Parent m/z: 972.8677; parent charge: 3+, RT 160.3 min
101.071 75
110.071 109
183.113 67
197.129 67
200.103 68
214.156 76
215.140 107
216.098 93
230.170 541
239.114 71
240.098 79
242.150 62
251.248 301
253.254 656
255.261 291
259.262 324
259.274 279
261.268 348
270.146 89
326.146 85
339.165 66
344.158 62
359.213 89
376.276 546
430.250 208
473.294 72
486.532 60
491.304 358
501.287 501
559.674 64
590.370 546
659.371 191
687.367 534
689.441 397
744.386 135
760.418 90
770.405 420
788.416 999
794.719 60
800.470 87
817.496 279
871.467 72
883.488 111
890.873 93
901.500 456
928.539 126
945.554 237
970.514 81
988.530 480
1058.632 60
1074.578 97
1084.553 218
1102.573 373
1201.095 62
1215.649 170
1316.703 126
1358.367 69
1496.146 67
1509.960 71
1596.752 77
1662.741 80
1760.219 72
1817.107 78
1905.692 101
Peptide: [+229.1629]-EAAWTISNITAGNTAQIQQVVDK[+229.1629]
Reliability: 99%
Modified residues: a TMT 6/10/11-plex tag on the N-terminus and a TMT 6/10/11-plex tag on K23
Formula: C122[13C]8H212N32[15N]2O41
Mass error: +1.9 ppm
Share of listed intensity explained: 70%
Protein's organism: Mytilus galloprovincialis
Observed mass: 2915.581 Da
Order not shown by the fragments: A11-Q16
Annotated peaks:
101.071 75 immonium Q
110.071 109 unknown
183.113 67 unknown
197.129 67 internal-TI-H2O
200.103 68 internal-AQ
214.156 76 internal-QI-CO
215.140 107 internal-TI
216.098 93 internal-NT
230.170 541 tag ion
239.114 71 unknown
240.098 79 unknown
242.150 62 internal-QI
251.248 301 unknown
253.254 656 unknown
255.261 291 unknown
259.262 324 unknown
259.274 279 unknown
261.268 348 unknown
270.146 89 unknown
326.146 85 unknown
339.165 66 unknown
344.158 62 internal-TAGN
359.213 89 b1
376.276 546 y1
430.250 208 b2
473.294 72 a3
486.532 60 unknown
491.304 358 y2
501.287 501 b3
559.674 64 unknown
590.370 546 y3
659.371 191 a4
687.367 534 b4
689.441 397 y4
744.386 135 unknown
760.418 90 a5
770.405 420 b5-H2O
788.416 999 b5
794.719 60 unknown
800.470 87 y5-NH3
817.496 279 y5
871.467 72 unknown
883.488 111 b6-H2O
890.873 93 unknown
901.500 456 b6
928.539 126 y6-NH3
945.554 237 y6
970.514 81 b7-H2O
988.530 480 b7
1058.632 60 y7
1074.578 97 a8
1084.553 218 b8-H2O
1102.573 373 b8
1201.095 62 unknown
1215.649 170 b9
1316.703 126 b10
1358.367 69 unknown
1496.146 67 unknown
1509.960 71 unknown
1596.752 77 unknown
1662.741 80 unknown
1760.219 72 unknown
1817.107 78 unknown
1905.692 101 unknown

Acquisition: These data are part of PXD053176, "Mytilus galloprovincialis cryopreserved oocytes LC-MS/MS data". Organism(s): Mytilus galloprovincialis. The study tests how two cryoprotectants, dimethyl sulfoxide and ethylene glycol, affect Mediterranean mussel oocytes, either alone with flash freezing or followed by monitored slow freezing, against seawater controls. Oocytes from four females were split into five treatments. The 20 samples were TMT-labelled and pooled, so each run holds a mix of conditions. Digestion: trypsin. MS instrument: LTQ Orbitrap Elite.